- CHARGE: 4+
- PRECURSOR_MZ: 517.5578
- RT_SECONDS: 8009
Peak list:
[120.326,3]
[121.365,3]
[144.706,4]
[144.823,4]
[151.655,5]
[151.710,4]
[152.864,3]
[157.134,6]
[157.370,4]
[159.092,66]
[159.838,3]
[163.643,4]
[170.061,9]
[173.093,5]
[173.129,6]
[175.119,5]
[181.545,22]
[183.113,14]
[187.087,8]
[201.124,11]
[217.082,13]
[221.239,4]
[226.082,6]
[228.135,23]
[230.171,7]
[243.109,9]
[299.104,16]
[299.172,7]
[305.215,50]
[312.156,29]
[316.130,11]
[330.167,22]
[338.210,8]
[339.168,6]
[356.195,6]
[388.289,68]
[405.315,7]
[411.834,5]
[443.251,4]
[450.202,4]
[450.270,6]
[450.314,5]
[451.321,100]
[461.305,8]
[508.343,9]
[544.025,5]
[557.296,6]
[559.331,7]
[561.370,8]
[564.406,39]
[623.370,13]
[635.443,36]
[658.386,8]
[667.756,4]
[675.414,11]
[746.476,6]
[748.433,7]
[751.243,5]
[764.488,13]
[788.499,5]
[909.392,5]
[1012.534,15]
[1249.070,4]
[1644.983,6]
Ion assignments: 451.321 [y(1)] | 564.406 [y(2)] | 635.443 [y(3)] | 764.488 [y(4)] | 201.124 [b(2)] | 330.167 [b(3)] | 443.251 [b(4)] | 557.296 [b(5)] | 559.331 [b(7)++] | 746.476 [y(4)-H2O] | 183.113 [b(2)-H2O] | 312.156 [b(3)-H2O] | 173.129 [a(2)] | 217.082 [SE internal] | 228.135 [LN internal] | 243.109 [NQ internal] | 316.130 [WE internal] | 356.195 [LNQ internal] | 561.370 [QK[+304.2071] internal] | 675.414 [NQK[+304.2071] internal] | 748.433 [K[+304.2071]WE internal] | 788.499 [LNQK[+304.2071] internal] | 159.092 [imm W] | 305.215 [intact tag]
Sequence: LSELNQK[+304.2071]WEALK[+304.2071]
Assignment confidence: confident, 99%
Formula: C82[13C]14H157N19[15N]4O26
Share of listed intensity explained: 61%
Observed mass: 2066.202 Da
Order taken from the database: L1-S2, Q6-K7

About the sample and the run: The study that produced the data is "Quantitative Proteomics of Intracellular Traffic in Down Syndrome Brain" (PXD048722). The specimen is from Mus musculus. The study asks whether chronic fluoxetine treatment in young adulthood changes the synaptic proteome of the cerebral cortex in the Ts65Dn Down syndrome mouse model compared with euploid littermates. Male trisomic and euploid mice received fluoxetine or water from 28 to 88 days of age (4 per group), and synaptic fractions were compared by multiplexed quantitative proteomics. Recorded for this sample: strain: Ts65Dn x B6C3F1 offspring; material: cerebral cortex synaptic fraction; extract: Triton-insoluble synaptic fraction. Proteolysis: trypsin. Run on Orbitrap Fusion.